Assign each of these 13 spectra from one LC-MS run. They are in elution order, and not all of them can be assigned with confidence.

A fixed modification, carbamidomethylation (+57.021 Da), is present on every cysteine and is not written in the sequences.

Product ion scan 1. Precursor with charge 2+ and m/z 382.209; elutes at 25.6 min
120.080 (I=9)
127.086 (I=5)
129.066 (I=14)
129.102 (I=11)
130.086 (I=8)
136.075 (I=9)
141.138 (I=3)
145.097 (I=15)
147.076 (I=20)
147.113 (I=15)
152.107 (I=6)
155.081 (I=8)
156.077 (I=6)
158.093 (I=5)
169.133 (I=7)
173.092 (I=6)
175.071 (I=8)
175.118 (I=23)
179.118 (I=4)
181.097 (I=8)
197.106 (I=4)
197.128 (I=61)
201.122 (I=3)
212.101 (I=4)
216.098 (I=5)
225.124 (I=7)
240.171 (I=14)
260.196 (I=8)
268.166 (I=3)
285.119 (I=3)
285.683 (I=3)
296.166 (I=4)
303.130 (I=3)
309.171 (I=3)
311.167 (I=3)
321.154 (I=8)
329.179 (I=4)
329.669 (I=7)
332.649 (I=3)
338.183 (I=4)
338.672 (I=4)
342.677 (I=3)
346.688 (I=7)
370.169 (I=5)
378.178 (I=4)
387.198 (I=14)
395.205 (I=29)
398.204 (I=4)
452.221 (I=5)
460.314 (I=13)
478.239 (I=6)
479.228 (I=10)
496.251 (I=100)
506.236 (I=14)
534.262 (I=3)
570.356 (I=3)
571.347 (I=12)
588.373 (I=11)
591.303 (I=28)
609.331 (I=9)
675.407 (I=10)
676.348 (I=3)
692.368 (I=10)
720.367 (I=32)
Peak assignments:
m/z 175.118: y1 +R
m/z 338.183: y2 +Y
m/z 395.205: y3 +G
m/z 496.251: y4 +T
m/z 609.331: y5 +I
m/z 692.368: y6 +T(-h2o)
m/z 346.688: y6++
m/z 155.081: b2 +AT(-h2o)
m/z 268.166: b3 +I
m/z 158.093: y1-NH3
m/z 321.154: y2-NH3
m/z 378.178: y3-NH3
m/z 478.239: y4-H2O
m/z 479.228: y4-NH3
m/z 296.166: y5-H2O++
m/z 127.086: a2
m/z 240.171: a3
m/z 136.075: immonium Y
Shortlist:
1) AT(-h2o)ITGYR (prob. 0.90)

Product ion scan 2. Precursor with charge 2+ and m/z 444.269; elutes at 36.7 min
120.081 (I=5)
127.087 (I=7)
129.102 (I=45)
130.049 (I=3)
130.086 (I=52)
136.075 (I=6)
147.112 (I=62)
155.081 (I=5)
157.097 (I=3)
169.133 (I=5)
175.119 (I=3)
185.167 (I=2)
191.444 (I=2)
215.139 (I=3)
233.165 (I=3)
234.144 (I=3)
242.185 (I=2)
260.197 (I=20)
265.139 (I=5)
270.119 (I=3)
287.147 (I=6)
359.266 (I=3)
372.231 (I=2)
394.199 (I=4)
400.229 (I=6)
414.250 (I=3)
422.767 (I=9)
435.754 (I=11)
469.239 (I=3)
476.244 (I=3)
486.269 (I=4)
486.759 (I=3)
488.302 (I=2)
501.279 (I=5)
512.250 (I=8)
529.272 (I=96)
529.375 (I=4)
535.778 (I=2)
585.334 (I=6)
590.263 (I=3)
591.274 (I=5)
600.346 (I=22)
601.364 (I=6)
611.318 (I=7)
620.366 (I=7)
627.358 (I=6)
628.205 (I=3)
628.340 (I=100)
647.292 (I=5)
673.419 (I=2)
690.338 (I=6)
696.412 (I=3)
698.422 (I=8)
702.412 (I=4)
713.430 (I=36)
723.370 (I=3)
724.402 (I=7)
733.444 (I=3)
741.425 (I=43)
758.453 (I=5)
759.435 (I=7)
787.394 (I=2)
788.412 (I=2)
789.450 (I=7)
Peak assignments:
m/z 147.112: y1 +K
m/z 260.197: y2 +L
m/z 359.266: y3 +V
m/z 488.302: y4 +E
m/z 287.147: b2 +(carb)-SR
m/z 400.229: b3 +I
m/z 529.272: b4 +E
m/z 265.139: b4++
m/z 628.340: b5 +V
m/z 741.425: b6 +L
m/z 129.102: y1-H2O
m/z 130.086: y1-NH3
m/z 242.185: y2-H2O
m/z 270.119: b2-NH3
m/z 512.250: b4-NH3
m/z 611.318: b5-NH3
m/z 724.402: b6-NH3
m/z 372.231: a3
m/z 501.279: a4
m/z 600.346: a5
m/z 713.430: a6
m/z 435.754: parent-NH3++
Shortlist:
1) (carb)-SRIEVLK (prob. 0.80)
2) another sequence or form (prob. 0.20)

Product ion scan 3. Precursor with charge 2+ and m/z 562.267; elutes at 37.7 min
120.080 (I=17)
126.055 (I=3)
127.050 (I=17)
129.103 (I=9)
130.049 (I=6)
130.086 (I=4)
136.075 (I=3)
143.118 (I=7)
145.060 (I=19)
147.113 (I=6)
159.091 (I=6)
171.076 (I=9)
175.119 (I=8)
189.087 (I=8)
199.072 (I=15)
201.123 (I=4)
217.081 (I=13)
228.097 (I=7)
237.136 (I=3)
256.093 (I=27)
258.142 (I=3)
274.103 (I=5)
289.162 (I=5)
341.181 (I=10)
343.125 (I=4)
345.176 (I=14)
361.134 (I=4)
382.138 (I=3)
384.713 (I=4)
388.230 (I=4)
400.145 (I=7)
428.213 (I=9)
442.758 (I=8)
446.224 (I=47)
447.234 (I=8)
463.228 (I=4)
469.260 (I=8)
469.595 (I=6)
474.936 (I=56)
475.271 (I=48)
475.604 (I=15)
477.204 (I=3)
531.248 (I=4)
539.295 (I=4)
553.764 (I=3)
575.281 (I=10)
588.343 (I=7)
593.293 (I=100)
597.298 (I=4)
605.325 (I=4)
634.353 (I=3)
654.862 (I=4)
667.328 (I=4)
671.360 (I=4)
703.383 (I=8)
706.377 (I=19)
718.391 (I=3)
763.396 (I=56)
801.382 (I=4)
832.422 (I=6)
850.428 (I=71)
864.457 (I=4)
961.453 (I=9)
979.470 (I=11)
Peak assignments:
m/z 147.113: y1 +K
m/z 345.176: y3 +N(-nh3)T
m/z 446.224: y4 +T
m/z 593.293: y5 +F
m/z 706.377: y6 +I
m/z 763.396: y7 +G
m/z 850.428: y8 +S
m/z 979.470: y9 +E
m/z 145.060: b2 +GS
m/z 274.103: b3 +E
m/z 361.134: b4 +S
m/z 129.103: y1-H2O
m/z 130.086: y1-NH3
m/z 428.213: y4-H2O
m/z 575.281: y5-H2O
m/z 832.422: y8-H2O
m/z 961.453: y9-H2O
m/z 127.050: b2-H2O
m/z 256.093: b3-H2O
m/z 343.125: b4-H2O
m/z 400.145: b5-H2O
m/z 171.076: int. TN(-nh3)-CO
m/z 189.087: int. SE-CO
m/z 199.072: int. TN(-nh3)
m/z 217.081: int. SE
m/z 258.142: int. SGI
m/z 120.080: immonium F
Shortlist:
1) GSESGIFTN(-nh3)TK (prob. 0.75)
2) another sequence or form (prob. 0.25)

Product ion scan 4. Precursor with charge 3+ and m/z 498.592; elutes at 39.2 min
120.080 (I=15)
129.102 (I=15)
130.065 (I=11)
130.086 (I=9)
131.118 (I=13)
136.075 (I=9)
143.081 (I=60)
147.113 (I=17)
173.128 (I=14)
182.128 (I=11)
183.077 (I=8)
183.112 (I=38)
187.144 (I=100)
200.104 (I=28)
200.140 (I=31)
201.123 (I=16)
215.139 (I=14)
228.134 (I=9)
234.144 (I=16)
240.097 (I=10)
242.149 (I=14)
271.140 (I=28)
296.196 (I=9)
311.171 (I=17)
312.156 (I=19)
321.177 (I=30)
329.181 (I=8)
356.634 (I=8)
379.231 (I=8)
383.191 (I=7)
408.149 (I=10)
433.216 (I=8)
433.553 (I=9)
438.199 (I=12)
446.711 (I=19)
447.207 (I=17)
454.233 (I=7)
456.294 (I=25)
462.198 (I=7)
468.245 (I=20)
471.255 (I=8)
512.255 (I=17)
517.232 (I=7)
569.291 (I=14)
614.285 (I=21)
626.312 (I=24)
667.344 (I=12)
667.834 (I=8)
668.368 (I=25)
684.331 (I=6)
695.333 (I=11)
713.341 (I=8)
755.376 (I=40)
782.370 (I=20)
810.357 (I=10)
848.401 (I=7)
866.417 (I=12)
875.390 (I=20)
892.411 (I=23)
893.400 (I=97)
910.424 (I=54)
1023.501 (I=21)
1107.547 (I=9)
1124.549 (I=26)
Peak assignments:
m/z 147.113: y1 +K
m/z 234.144: y2 +S
m/z 321.177: y3 +S
m/z 468.245: y4 +F
m/z 569.291: y5 +T
m/z 626.312: y6 +G
m/z 713.341: y7 +S
m/z 782.370: y8 +S(-h2o)
m/z 910.424: y9 +Q
m/z 1023.501: y10 +I
m/z 512.255: y10++
m/z 1124.549: y11 +T
m/z 143.081: b2 +AA
m/z 271.140: b3 +Q
m/z 471.255: b5 +VT
m/z 129.102: y1-H2O
m/z 130.086: y1-NH3
m/z 695.333: y7-H2O
m/z 892.411: y9-H2O
m/z 893.400: y9-NH3
m/z 446.711: y9-H2O++
m/z 447.207: y9-NH3++
m/z 667.344: y13-H2O++
m/z 667.834: y13-NH3++
m/z 454.233: b5-NH3
m/z 173.128: int. VT-CO
m/z 183.112: int. VT-H2O
m/z 187.144: int. TI-CO
m/z 200.104: int. AQ
m/z 200.140: int. QV-CO
m/z 201.123: int. VT
m/z 215.139: int. TI
m/z 228.134: int. QV
m/z 242.149: int. IQ
m/z 311.171: int. IQS(-h2o)
m/z 329.181: int. QVT
m/z 120.080: immonium F
Shortlist:
1) AAQVTIQS(-h2o)SGTFSSK (prob. 0.75)
2) AAQVTIQSS(-h2o)GTFSSK (prob. 0.15)
The site of the modification is ambiguous.

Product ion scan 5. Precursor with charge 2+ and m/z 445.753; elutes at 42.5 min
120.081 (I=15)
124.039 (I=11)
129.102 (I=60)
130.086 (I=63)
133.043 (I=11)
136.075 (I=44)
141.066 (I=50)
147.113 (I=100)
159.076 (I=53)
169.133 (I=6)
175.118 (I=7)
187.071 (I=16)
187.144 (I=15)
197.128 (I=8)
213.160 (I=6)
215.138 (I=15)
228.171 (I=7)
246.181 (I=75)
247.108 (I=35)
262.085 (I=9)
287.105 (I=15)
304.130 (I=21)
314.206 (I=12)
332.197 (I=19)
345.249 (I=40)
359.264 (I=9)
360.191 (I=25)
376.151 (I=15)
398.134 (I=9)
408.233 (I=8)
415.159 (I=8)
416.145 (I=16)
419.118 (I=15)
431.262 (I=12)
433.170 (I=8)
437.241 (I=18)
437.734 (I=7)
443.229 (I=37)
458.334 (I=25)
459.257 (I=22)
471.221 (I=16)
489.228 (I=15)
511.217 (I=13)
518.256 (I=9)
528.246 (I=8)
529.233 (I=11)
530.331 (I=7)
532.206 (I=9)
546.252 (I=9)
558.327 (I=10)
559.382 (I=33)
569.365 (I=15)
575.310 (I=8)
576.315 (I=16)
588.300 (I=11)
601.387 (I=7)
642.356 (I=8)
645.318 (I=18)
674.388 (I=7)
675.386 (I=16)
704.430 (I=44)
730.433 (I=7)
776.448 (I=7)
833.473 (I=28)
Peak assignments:
m/z 147.113: y1 +K
m/z 246.181: y2 +V
m/z 345.249: y3 +V
m/z 458.334: y4 +L
m/z 704.430: y6 +YT(-h2o)
m/z 833.473: y7 +E
m/z 187.071: b2 +GE
m/z 433.170: b4 +YT(-h2o)
m/z 546.252: b5 +L
m/z 645.318: b6 +V
m/z 129.102: y1-H2O
m/z 130.086: y1-NH3
m/z 228.171: y2-H2O
m/z 408.233: y7-H2O++
m/z 415.159: b4-H2O
m/z 528.246: b5-H2O
m/z 159.076: a2
m/z 518.256: a5
m/z 437.241: parent-NH3++
m/z 169.133: int. T(-h2o)L-CO
m/z 197.128: int. T(-h2o)L
m/z 213.160: int. LV
m/z 247.108: int. YT(-h2o)
m/z 360.191: int. YT(-h2o)L
m/z 376.151: int. EYT(-h2o)
m/z 459.257: int. YT(-h2o)LV
m/z 136.075: immonium Y
Shortlist:
1) GEYT(-h2o)LVVK (prob. 0.50)
2) another sequence or form (prob. 0.50)

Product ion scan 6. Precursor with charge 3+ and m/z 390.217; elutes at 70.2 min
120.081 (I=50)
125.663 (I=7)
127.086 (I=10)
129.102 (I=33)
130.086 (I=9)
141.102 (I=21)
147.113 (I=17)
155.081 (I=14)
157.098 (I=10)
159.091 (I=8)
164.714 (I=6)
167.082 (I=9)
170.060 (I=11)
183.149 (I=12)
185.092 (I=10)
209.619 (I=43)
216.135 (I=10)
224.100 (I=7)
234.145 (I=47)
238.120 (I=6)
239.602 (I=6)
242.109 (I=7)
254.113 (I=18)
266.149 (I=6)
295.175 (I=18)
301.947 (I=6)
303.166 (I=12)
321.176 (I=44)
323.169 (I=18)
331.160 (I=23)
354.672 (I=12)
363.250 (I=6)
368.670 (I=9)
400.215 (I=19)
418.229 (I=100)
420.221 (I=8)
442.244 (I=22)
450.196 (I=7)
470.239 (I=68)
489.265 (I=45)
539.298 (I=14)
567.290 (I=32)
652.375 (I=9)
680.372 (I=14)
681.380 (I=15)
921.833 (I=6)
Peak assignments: no ion series assigned
Shortlist: not identified

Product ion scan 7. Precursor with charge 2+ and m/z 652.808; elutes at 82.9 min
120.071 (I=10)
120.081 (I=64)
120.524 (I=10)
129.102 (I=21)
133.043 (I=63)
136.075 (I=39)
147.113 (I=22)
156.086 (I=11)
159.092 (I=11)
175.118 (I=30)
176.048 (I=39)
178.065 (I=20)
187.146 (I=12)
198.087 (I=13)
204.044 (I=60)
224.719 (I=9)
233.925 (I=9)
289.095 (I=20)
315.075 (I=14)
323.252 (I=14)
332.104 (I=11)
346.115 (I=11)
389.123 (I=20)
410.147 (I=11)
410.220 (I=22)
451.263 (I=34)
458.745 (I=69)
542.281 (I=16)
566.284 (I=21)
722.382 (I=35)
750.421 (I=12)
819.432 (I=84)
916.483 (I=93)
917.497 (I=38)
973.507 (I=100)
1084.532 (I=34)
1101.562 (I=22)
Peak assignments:
m/z 175.118: y1 +R
m/z 451.263: y3 +LY
m/z 566.284: y4 +D
m/z 722.382: y6 +GV
m/z 819.432: y7 +P
m/z 410.220: y7++
m/z 916.483: y8 +P
m/z 458.745: y8++
m/z 973.507: y9 +G
m/z 1101.562: y10 +Q
m/z 204.044: b1 +(carb)-C
m/z 332.104: b2 +Q
m/z 389.123: b3 +G
m/z 1084.532: y10-NH3
m/z 542.281: y10-H2O++
m/z 315.075: b2-NH3
m/z 176.048: a1
m/z 133.043: immonium C(cam)
m/z 136.075: immonium Y
Shortlist:
1) (carb)-CQGPPGVDLYR (prob. 0.90)

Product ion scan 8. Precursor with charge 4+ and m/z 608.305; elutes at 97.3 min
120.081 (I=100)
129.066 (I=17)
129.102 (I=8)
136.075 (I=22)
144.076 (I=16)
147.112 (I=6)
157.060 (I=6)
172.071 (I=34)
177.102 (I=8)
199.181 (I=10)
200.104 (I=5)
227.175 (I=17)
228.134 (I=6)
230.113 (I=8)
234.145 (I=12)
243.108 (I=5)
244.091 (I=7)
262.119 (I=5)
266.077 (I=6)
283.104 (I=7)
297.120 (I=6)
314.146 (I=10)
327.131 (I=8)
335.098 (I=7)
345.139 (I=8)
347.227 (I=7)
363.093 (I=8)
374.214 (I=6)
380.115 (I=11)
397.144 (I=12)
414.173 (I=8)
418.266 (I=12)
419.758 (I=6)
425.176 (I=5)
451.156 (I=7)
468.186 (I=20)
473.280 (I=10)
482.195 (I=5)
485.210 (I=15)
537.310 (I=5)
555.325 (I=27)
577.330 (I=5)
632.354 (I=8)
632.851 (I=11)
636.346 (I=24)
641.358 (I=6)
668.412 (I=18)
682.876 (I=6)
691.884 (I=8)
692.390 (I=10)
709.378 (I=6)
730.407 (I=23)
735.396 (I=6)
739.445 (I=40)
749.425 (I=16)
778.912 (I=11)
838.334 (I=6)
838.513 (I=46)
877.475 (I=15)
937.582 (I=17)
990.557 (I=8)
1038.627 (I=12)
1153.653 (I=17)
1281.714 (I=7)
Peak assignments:
m/z 147.112: y1 +K
m/z 234.145: y2 +S
m/z 347.227: y3 +L
m/z 418.266: y4 +A
m/z 555.325: y5 +H
m/z 668.412: y6 +L
m/z 739.445: y7 +A
m/z 838.513: y8 +V
m/z 419.758: y8++
m/z 937.582: y9 +V
m/z 1038.627: y10 +T
m/z 1153.653: y11 +D
m/z 577.330: y11++
m/z 1281.714: y12 +Q
m/z 641.358: y12++
m/z 691.884: y13++ +T
m/z 735.396: y14++ +S
m/z 778.912: y15++ +S
m/z 172.071: b1 +(carb)-Q
m/z 414.173: b3 +QN
m/z 485.210: b4 +A
m/z 129.102: y1-H2O
m/z 537.310: y5-H2O
m/z 632.354: y12-H2O++
m/z 632.851: y12-NH3++
m/z 682.876: y13-H2O++
m/z 283.104: b2-NH3
m/z 397.144: b3-NH3
m/z 468.186: b4-NH3
m/z 144.076: a1
m/z 200.104: int. AQ
m/z 230.113: int. TQ
m/z 243.108: int. QN
m/z 244.091: int. QD
m/z 262.119: int. GGF
m/z 314.146: int. QNA
m/z 327.131: int. TQD-H2O
m/z 345.139: int. TQD
m/z 120.081: immonium F
m/z 692.390: y13++ isotope
Shortlist:
1) (carb)-QQNAQGGFSSTQDTVVALHALSK (prob. 0.85)
2) another sequence or form (prob. 0.15)

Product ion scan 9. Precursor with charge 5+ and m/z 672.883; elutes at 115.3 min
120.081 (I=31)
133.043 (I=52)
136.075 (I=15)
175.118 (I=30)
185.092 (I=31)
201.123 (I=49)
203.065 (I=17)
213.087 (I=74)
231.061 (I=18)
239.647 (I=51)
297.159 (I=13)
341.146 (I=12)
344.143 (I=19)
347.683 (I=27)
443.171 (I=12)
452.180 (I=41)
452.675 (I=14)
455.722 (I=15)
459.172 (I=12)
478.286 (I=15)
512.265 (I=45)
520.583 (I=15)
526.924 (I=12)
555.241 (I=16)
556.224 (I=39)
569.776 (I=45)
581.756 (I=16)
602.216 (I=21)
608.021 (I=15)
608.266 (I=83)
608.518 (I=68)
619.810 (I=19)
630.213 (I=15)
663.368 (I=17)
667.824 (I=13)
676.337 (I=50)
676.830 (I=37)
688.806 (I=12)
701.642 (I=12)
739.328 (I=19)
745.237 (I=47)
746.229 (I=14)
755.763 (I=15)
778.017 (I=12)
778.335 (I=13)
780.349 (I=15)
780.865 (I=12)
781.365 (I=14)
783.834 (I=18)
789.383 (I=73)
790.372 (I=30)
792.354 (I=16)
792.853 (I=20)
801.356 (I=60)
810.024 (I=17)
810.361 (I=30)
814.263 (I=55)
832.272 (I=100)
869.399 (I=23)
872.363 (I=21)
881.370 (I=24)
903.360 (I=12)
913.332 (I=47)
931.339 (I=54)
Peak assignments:
m/z 175.118: y1 +R
m/z 478.286: y3 +FR
m/z 239.647: y3++
m/z 297.159: y4++ +D
m/z 347.683: y5++ +T
m/z 455.722: y7++ +SE
m/z 512.265: y8++ +I
m/z 569.776: y9++ +D
m/z 676.337: y11++ +NV
m/z 789.383: y13++ +PE
m/z 869.399: y14++ +C
m/z 778.335: y19+++
m/z 231.061: b2 +DD
m/z 630.213: b5 +FDH
m/z 745.237: b6 +D
m/z 832.272: b7 +S
m/z 931.339: b8 +V
m/z 755.763: b13++
m/z 667.824: y11-NH3++
m/z 780.865: y13-NH3++
m/z 814.263: b7-H2O
m/z 913.332: b8-H2O
m/z 203.065: a2
m/z 602.216: a5
m/z 201.123: int. IS
m/z 341.146: int. PEN
m/z 344.143: int. IDD
m/z 555.241: int. PENVD
m/z 120.081: immonium F
m/z 133.043: immonium C(cam)
m/z 781.365: y13-NH3++ isotope
Shortlist:
1) DDFDHDSVPDIDDICPENVDISETDFRR with an aluminium ion in place of three protons (+23.958 Da) (unlocalised) (prob. 0.90)

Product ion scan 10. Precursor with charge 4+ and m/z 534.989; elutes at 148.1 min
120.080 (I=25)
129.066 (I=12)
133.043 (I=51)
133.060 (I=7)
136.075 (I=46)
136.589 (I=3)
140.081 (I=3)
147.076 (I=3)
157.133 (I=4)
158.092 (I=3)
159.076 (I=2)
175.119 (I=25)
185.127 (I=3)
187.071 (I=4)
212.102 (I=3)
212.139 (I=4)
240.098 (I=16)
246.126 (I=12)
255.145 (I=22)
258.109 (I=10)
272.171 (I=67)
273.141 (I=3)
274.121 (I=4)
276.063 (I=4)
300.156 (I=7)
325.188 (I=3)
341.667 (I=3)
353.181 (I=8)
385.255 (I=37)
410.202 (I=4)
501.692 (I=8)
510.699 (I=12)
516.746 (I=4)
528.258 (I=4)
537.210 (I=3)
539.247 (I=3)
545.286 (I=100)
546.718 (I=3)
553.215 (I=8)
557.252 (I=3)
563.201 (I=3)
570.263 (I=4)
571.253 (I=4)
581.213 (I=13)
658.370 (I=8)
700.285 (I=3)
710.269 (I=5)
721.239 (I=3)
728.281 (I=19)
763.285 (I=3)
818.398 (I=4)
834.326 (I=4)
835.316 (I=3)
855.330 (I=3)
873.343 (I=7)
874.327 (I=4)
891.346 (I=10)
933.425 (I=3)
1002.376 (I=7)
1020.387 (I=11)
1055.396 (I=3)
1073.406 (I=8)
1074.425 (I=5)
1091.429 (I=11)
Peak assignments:
m/z 175.119: y1 +R
m/z 272.171: y2 +P
m/z 136.589: y2++
m/z 385.255: y3 +I
m/z 545.286: y4 +C
m/z 658.370: y5 +L
m/z 818.398: y6 +C
m/z 933.425: y7 +D
m/z 258.109: b2 +EQ
m/z 581.213: b5 +LGE(al)
m/z 728.281: b6 +F
m/z 891.346: b7 +Y
m/z 1020.387: b8 +E
m/z 1091.429: b9 +A
m/z 158.092: y1-NH3
m/z 255.145: y2-NH3
m/z 528.258: y4-NH3
m/z 240.098: b2-H2O
m/z 353.181: b3-H2O
m/z 410.202: b4-H2O
m/z 563.201: b5-H2O
m/z 710.269: b6-H2O
m/z 1002.376: b8-H2O
m/z 1073.406: b9-H2O
m/z 553.215: a5
m/z 700.285: a6
m/z 157.133: int. AL-CO
m/z 185.127: int. AL
m/z 246.126: int. CL-CO
m/z 274.121: int. CL
m/z 276.063: int. DC
m/z 300.156: int. ALD
m/z 120.080: immonium F
m/z 133.043: immonium C(cam)
m/z 136.075: immonium Y
Shortlist:
1) EQLGEFYEALDCLCIPR with an aluminium ion in place of three protons (+23.958 Da); the site is not settled (prob. 0.90)

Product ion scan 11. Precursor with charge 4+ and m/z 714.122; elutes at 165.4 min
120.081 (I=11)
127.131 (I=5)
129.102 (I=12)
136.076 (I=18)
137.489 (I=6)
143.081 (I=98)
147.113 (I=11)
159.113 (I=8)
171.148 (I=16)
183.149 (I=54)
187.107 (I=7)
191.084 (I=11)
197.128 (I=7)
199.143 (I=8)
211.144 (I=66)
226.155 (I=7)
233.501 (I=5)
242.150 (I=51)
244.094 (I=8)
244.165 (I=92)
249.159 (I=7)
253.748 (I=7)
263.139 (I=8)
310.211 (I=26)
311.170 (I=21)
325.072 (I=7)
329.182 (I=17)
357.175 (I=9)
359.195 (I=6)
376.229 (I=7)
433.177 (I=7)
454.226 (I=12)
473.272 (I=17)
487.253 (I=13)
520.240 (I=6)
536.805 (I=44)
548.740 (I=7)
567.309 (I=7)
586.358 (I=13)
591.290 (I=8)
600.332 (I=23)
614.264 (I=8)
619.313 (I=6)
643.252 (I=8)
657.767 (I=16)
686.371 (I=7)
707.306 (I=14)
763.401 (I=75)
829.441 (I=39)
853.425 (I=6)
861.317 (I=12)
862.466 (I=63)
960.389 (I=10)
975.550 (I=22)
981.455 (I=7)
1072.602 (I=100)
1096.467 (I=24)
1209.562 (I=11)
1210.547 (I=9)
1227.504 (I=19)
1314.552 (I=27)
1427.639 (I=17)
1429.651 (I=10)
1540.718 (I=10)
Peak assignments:
m/z 147.113: y1 +K
m/z 244.165: y2 +P
m/z 359.195: y3 +D
m/z 487.253: y4 +Q
m/z 600.332: y5 +I
m/z 763.401: y6 +Y
m/z 862.466: y7 +V
m/z 975.550: y8 +L
m/z 1072.602: y9 +P
m/z 536.805: y9++
m/z 143.081: b1 +(carb)-V
m/z 242.150: b2 +V
m/z 329.182: b3 +S
m/z 129.102: y1-H2O
m/z 226.155: y2-H2O
m/z 311.170: b3-H2O
m/z 159.113: int. VS-CO
m/z 183.149: int. PL-CO
m/z 187.107: int. VS
m/z 211.144: int. PL
m/z 244.094: int. EN
m/z 263.139: int. VY
m/z 310.211: int. PLV
m/z 357.175: int. LNE
m/z 433.177: int. VSMD
m/z 454.226: int. PLNE
m/z 473.272: int. PLVY
m/z 520.240: int. YIQD
m/z 586.358: int. PLVYI
m/z 120.081: immonium F
m/z 136.076: immonium Y
Shortlist:
1) (carb)-VVSMDENFHPLNELIPLVYIQDPK (prob. 0.90)

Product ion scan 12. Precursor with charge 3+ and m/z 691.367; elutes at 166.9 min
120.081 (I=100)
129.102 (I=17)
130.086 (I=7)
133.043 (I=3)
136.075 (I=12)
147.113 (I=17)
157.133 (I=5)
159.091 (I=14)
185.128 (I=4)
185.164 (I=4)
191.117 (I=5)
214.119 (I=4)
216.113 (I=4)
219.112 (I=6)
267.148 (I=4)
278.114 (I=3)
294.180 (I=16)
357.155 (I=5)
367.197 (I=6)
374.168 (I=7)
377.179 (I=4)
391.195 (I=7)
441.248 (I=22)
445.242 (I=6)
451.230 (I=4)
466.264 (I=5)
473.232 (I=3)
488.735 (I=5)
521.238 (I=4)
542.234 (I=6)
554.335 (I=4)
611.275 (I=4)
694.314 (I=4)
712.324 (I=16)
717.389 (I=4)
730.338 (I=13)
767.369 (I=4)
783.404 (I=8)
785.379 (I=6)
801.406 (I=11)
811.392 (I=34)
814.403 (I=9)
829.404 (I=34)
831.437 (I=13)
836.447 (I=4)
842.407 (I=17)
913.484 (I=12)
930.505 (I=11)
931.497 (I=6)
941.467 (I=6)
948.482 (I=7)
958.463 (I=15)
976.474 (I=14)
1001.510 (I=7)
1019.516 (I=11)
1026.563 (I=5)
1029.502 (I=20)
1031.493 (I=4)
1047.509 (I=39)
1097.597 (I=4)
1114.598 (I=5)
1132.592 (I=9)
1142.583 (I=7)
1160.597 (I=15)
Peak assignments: no ion series assigned
Shortlist: no peptide assigned

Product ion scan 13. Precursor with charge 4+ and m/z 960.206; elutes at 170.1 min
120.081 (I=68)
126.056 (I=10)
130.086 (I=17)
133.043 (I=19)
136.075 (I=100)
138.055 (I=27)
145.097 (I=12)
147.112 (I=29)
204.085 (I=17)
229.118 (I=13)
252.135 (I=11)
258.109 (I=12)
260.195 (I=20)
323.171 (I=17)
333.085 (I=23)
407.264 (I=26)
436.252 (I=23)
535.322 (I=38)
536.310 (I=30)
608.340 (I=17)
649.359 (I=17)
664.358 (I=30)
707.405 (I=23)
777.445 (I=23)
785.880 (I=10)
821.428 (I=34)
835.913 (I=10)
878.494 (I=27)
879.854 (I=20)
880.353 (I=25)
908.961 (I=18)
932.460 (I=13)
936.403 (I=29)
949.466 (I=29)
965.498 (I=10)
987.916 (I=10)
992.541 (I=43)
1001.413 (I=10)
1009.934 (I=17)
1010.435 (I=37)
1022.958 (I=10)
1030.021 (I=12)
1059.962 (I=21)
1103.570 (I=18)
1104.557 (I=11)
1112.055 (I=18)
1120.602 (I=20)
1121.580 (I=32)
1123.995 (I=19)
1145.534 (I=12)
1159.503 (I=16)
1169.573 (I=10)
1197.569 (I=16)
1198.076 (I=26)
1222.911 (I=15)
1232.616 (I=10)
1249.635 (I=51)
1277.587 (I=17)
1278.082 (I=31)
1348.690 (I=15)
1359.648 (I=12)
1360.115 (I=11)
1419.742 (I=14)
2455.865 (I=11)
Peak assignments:
m/z 147.112: y1 +K
m/z 260.195: y2 +L
m/z 407.264: y3 +F
m/z 536.310: y4 +E
m/z 664.358: y5 +Q
m/z 777.445: y6 +L
m/z 878.494: y7 +T
m/z 992.541: y8 +N
m/z 1120.602: y9 +Q
m/z 1249.635: y10 +E
m/z 1348.690: y11 +V
m/z 1419.742: y12 +A
m/z 785.880: y13++ +E(na)
m/z 908.961: y15++ +FV
m/z 965.498: y16++ +L
m/z 1030.021: y17++ +E
m/z 1197.569: y20++ +GDY
m/z 1277.587: y21++ +C
m/z 608.340: b6
m/z 707.405: b7 +V
m/z 130.086: y1-NH3
m/z 1232.616: y10-NH3
m/z 252.135: b3-H2O
m/z 145.097: a2
m/z 229.118: int. VE
m/z 258.109: int. EQ
m/z 323.171: int. PPQ
m/z 333.085: int. CGD
m/z 436.252: int. PPQI
m/z 535.322: int. PPQIV
m/z 120.081: immonium F
m/z 133.043: immonium C(cam)
m/z 136.075: immonium Y
m/z 1198.076: y20++ isotope
m/z 1278.082: y21++ isotope
Shortlist:
1) ATPPQIVNGDQYCGDYELFVEAVEQNTLQEFLK with a sodium ion in place of a proton (+21.982 Da); the site is not settled (prob. 0.90)

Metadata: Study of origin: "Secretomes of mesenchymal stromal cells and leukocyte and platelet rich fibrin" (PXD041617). The sample was sourced from Homo sapiens. The study compares the secreted proteome of human bone marrow mesenchymal stromal cells with that of leukocyte- and platelet-rich fibrin, an established growth-factor therapy, in the context of wound healing and regeneration. Conditioned media from three donors per group were analysed by label-free quantitative proteomics, with an additional pooled sample per group. Sample conditions: material: L-PRF conditioned medium; extract: conditioned medium, 3 kDa ultrafiltration. Digestion: trypsin. Note that the data were acquired on LTQ Orbitrap Elite with HCD fragmentation.